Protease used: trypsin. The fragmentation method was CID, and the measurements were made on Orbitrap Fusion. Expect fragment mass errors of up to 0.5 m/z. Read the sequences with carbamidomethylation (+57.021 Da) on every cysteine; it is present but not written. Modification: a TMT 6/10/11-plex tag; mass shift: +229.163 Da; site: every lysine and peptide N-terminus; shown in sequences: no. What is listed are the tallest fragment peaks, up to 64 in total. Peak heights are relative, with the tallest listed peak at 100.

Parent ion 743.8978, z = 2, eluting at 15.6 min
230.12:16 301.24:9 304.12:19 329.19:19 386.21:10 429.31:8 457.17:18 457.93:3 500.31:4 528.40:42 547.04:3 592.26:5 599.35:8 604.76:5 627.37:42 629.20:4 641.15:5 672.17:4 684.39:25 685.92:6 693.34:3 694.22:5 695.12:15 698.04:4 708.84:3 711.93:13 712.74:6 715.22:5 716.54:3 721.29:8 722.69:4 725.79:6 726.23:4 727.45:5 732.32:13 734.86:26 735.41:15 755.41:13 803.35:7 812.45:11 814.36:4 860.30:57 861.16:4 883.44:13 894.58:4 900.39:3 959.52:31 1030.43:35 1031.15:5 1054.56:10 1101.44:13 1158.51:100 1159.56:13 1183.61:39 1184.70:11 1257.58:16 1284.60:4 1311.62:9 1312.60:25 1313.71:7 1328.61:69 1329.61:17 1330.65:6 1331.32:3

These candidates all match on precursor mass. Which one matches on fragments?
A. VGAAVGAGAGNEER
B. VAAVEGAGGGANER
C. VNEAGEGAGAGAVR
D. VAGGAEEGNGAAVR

A, which is VGAAVGAGAGNEER.

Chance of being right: 99%
Annotation: 1158.51 = y13, 860.30 = y9, 528.40 = b4, 627.37 = b5, 1183.61 = b12, 1030.43 = y11, 959.52 = y10, 734.86 = p-H2O^2, 684.39 = b6, 1312.60 = b13, 329.19 = b1, 304.12 = y2, 457.17 = b3, 883.44 = b9, 1159.56 = y13 iso1, 732.32 = y7, 1101.44 = y12, 755.41 = b7, 1184.70 = b12 iso1, 812.45 = b8, 386.21 = b2, 1054.56 = b11, 301.24 = a1, 599.35 = a5, 429.31 = a3, 1313.71 = b13 iso1, 803.35 = y8, 715.22 = y7-NH3, 727.45 = a7, 861.16 = y9 iso1, 1284.60 = a13, 500.31 = a4